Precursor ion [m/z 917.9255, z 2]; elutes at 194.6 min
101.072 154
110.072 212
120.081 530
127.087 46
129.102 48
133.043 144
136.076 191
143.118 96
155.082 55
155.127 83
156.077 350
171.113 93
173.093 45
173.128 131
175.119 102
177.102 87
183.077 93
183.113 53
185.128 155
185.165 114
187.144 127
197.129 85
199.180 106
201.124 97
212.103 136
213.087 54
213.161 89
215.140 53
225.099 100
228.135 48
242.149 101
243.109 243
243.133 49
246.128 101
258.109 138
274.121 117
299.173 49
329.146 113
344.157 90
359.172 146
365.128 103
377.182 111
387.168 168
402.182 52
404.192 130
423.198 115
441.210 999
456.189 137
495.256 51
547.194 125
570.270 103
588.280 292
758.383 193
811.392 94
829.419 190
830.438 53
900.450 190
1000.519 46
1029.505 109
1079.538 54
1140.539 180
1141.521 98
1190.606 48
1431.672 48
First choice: EAGFC(+57.02)IQEAAGLFPTSH - 99%
Calculated monoisotopic mass: 1833.8356 Da
Precursor mass error: +0.5 ppm
Intensity explained: 65%
Backbone bonds with an ion: 10 of 16
Protein match: Tetratricopeptide repeat protein 7A (TTC7A, Q9ULT0)
Residues: 729-745
Precursor neutral mass: 1833.836 Da
Order not shown by the fragments: E1-G3, F4-Q7, G11-L12
Fragment annotation:
immonium Q: 101.072
immonium H: 110.072
immonium F: 120.081
immonium C(cam): 133.043
int(GL-CO): 143.118
y1+: 156.077
int(GL): 171.113
a2+: 173.093
b2-H2O+: 183.077
y2-H2O+: 225.099
int(IQ): 242.149
y2+: 243.109
int(C(+57.02)I-CO): 246.128
b3+: 258.109
int(C(+57.02)I): 274.121
int(QEA): 329.146
y3+: 344.157
int(GFC(+57.02)): 365.128
b4-H2O+: 387.168
int(C(+57.02)IQ): 402.182
y4-H2O+: 423.198
y4+: 441.210
b5-H2O+: 547.194
y5-H2O+: 570.270
y5+: 588.280
y7+: 758.383
y8+: 829.419
y9+: 900.450
y10+: 1029.505
y11-NH3+: 1140.539

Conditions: The sample analysed here came from Homo sapiens. Sample details: material: formalin-fixed paraffin-embedded tumor tissue; clinical group: diffuse large B-cell lymphoma; mixed: patient tumor and super-SILAC cell line standard; extract: tryptic peptides, strong anion exchange fractionation. Fragmentation used: HCD.